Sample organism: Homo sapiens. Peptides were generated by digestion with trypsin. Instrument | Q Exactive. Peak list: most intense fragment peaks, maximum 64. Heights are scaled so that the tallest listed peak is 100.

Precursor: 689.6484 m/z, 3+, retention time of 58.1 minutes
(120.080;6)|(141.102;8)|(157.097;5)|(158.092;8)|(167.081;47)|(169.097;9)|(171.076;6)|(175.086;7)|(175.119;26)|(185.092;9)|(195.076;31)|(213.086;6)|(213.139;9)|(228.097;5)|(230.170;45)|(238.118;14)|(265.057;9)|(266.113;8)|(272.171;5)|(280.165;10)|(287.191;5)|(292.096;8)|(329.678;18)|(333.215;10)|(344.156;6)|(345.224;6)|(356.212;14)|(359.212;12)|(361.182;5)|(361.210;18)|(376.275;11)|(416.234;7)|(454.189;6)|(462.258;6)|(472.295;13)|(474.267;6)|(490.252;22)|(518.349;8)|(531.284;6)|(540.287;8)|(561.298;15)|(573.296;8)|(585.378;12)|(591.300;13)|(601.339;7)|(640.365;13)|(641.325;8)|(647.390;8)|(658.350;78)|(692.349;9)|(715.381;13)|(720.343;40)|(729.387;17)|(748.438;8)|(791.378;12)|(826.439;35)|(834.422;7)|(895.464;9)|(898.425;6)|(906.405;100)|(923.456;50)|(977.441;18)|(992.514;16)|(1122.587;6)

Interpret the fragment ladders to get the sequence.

For precursor m/z 689.6484 and charge 3+: neutral mass 2065.923 Da.

The y ladder begins at 19.018 (water plus a proton) and is read from the C-terminus:
y1 175.119: +156.101 = R
y? 361.182: +186.063 = tentatively W, or A + D, or E + G, order unknown
y? 474.267: +113.085 = L/I
y? 561.298: +87.031 = S
y? 658.350: +97.052 = P
y? 729.387: +71.037 = A
y? 826.439: +97.052 = P
Subtract the last y ion from the whole peptide (MH+): 1240.49 = an unassigned stretch

b ions, from the N-terminus, starting at a proton (1.007):
b1 361.210: +360.203 = M with the terminal +229.16
b2 490.252: +129.042 = E
b3 591.300: +101.048 = T
b4 720.343: +129.043 = E
b5 791.378: +71.035 = A
b6 906.405: +115.027 = D
b7 977.441: +71.036 = A

Given the precursor mass, the b ion at 977.441 and the y ion at 826.439 break bonds that are 264.06 apart: an unassigned stretch

Together the steps give [+229.1629]-METEADA{264.06}PAPSL{186.063}R, with each open stretch written as its mass. Each L may be isoleucine.

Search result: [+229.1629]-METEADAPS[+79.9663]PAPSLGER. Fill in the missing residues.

PS[+79.9663] accounts for the 264.06 gap (calc. 264.051).
GE accounts for the 186.063 gap (calc. 186.064).
Its calculated mass is 2065.923 Da, and the precursor gives 2065.923.

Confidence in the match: confident, 99%
Peak labels: 175.119 -> y1; 361.182 -> y3; 474.267 -> y4; 561.298 -> y5; 658.350 -> y6; 329.678 -> y6²⁺; 729.387 -> y7; 826.439 -> y8; 361.210 -> b1; 490.252 -> b2; 591.300 -> b3; 720.343 -> b4; 791.378 -> b5; 906.405 -> b6; 977.441 -> b7; 158.092 -> y1-NH3; 344.156 -> y3-NH3; 641.325 -> y6-NH3; 895.464 -> y9-H3PO4; 992.514 -> y10-H3PO4; 333.215 -> a1; 462.258 -> a2; 692.349 -> a4; 141.102 -> internal-AP-CO; 157.097 -> internal-PS-CO; 167.081 -> internal-PS-H2O; 169.097 -> internal-AP; 185.092 -> internal-PS; 265.057 -> internal-PS[+79.9663]; 230.170 -> cleaved tag